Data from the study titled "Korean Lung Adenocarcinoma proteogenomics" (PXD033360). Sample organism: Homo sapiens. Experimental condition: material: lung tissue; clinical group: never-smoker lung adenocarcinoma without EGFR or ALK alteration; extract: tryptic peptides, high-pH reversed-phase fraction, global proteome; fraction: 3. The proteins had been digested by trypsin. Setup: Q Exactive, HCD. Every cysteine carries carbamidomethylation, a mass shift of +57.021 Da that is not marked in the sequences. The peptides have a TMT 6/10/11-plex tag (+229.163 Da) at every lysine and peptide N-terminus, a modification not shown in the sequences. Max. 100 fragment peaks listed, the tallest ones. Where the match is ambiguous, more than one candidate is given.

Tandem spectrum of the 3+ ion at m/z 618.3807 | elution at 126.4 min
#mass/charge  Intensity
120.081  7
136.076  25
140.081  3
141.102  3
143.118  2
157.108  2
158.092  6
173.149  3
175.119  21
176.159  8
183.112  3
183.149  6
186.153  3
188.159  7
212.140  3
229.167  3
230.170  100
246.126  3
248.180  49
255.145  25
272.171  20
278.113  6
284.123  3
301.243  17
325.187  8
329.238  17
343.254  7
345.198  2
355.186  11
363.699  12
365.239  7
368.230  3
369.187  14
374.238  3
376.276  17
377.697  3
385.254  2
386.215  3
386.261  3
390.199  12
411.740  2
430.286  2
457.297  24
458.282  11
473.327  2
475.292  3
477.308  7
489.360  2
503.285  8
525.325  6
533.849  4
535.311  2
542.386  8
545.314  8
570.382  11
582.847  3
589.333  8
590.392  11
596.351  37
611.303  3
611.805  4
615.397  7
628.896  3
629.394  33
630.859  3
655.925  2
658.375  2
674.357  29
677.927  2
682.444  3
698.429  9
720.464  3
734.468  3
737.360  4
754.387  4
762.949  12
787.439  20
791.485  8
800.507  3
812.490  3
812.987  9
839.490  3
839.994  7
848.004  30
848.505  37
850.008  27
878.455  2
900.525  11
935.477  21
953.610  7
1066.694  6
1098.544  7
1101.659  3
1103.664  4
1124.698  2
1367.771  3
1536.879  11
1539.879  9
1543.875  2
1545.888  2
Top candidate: VESELIKPINPR, secure
Backbone bonds with an ion: 11 of 11
Measured neutral mass: 1852.120 Da
Order taken from the database: none
Peak annotations: 230.170 (tag ion) | 596.351 (y5) | 629.394 (b7²⁺) | 674.357 (b4) | 255.145 (y2-NH3) | 175.119 (y1) | 787.439 (b5) | 272.171 (y2) | 329.238 (b1) | 301.243 (a1) | 369.187 (y3-NH3) | 762.949 (y11²⁺) | 900.525 (b6) | 458.282 (b2) | 590.392 (y8²⁺) | 698.429 (y10²⁺) | 545.314 (b3) | 791.485 (b10²⁺) | 325.187 (int. PIN) | 953.610 (y6) | 477.308 (y6²⁺) | 1066.694 (y7) | 158.092 (y1-NH3) | 533.849 (y7²⁺) | 386.215 (y3) | 734.468 (b9²⁺) | 682.444 (int. KPIN) | 677.927 (b8²⁺) | 157.108 (y1-H2O) | 430.286 (a2)